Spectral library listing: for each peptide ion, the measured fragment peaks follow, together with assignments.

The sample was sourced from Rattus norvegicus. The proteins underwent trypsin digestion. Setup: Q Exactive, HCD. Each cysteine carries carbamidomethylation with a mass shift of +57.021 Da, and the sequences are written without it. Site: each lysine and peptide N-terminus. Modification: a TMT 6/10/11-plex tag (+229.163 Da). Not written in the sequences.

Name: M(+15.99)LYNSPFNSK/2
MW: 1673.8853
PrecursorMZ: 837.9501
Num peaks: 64
110.072 4
114.520 2
136.076 4 Y immonium
169.710 2
207.124 2
230.170 55 tag ion
230.181 3
238.330 7
242.906 2
285.212 10
313.207 8
372.281 3
376.275 14 y(1)
377.206 9 b(1)
398.297 10
400.465 5
400.494 3
400.674 3
400.700 6
400.734 14
400.764 8
400.810 8
400.833 4
400.871 2
400.985 4
426.291 9 b(2)-CH4SO
433.297 2
435.191 2
463.306 16 y(2)
467.173 2
479.282 2
490.289 3 b(2)
561.357 3
565.994 2
577.350 3 y(3)
589.353 9 b(3)-CH4SO
686.398 2
703.399 15 b(4)-CH4SO
762.434 3
764.417 2
770.908 13
790.427 11 b(5)-CH4SO
797.436 10
804.453 3 y(5)-NH3
805.951 100 precursor-CH4SO++
821.472 25 y(5)
908.501 11 y(6)
938.040 2
940.375 2
1005.511 3 y(7)-NH3
1022.542 3 y(7)
1148.590 3 b(8)-CH4SO
1185.480 3
1185.601 7 y(8)
1272.259 2
1293.484 2
1298.688 5 y(9)
1452.760 3
1453.760 8
1454.755 11
1456.763 12
1517.766 3
1600.223 2
1629.109 3
How sure: 0.99

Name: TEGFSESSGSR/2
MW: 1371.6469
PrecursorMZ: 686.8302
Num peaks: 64
102.055 8 E immonium
112.087 16 R-NH3 immonium
115.087 8
116.071 9
120.081 7 F immonium
158.092 32 y(1)-NH3
173.149 20
175.119 52 y(1)
186.153 10
188.159 7
199.071 8
230.170 69 tag ion
245.124 18 y(2)-NH3
287.191 10
302.146 18 y(3)-NH3
303.222 18 a(1)
319.172 8 y(3)
331.217 27 b(1)
389.177 12 y(4)-NH3
406.204 10 y(4)
431.710 7
432.265 15 a(2)
460.260 37 b(2)
476.208 8 y(5)-NH3
493.236 51 y(5)
517.281 21 b(3)
622.279 7 y(6)
636.354 19 a(4)
662.819 7
664.350 40 b(4)
664.816 12
668.818 8
671.427 7
671.825 13
677.825 49 precursor-H2O++
709.311 13 y(7)
723.386 7 a(5)
733.371 13 b(5)-H2O
751.381 32 b(5)
852.429 16 a(6)
856.378 8 y(8)
862.414 6 b(6)-H2O
880.424 40 b(6)
895.389 6 y(9)-H2O
913.400 56 y(9)
939.458 7 a(7)
949.445 8 b(7)-H2O
967.456 23 b(7)
1024.430 7 y(10)-H2O
1026.494 7 a(8)
1036.478 7 b(8)-H2O
1042.442 32 y(10)
1054.488 13 b(8)
1111.509 11 b(9)
1143.490 31
1170.543 8
1182.502 9
1197.512 10
1198.520 15
1200.516 28
1214.527 18
1215.527 56
1217.536 82
1218.534 100
How sure: 0.99

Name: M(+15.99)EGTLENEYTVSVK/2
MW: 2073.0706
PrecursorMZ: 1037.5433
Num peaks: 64
100.924 3
110.072 3
111.783 3
120.009 2
136.076 3 Y immonium
171.857 3
173.149 6
186.153 4
190.079 3
229.118 3
230.170 61 tag ion
234.379 2
249.465 3
250.557 2
255.263 3
304.899 3
313.207 4
342.667 3
376.276 41 y(1)
377.207 3 b(1)
400.513 3
400.545 6
400.790 13
400.819 18
401.077 5
431.971 3
442.249 5 b(2)-CH4SO
457.665 2
458.256 4
467.773 3
475.341 4 y(2)
501.215 3
504.392 3
557.324 3
562.374 20 y(3)
563.963 3
569.685 3
600.319 3 b(4)-CH4SO
647.314 3
658.369 5
661.443 10 y(4)
690.818 3
714.407 3
762.489 3 y(5)
842.444 5 b(6)-CH4SO
864.129 3
868.906 3
906.433 3 b(6)
940.134 3
956.490 4 b(7)-CH4SO
963.022 12
997.032 11
1005.540 6 precursor-CH4SO++
1006.048 100
1054.597 3 y(7)
1085.530 5 b(8)-CH4SO
1169.641 5
1249.587 3
1354.618 4
1448.702 4 b(11)-CH4SO
1536.741 4
1854.940 4
1855.944 12
2052.035 3
How sure: 0.99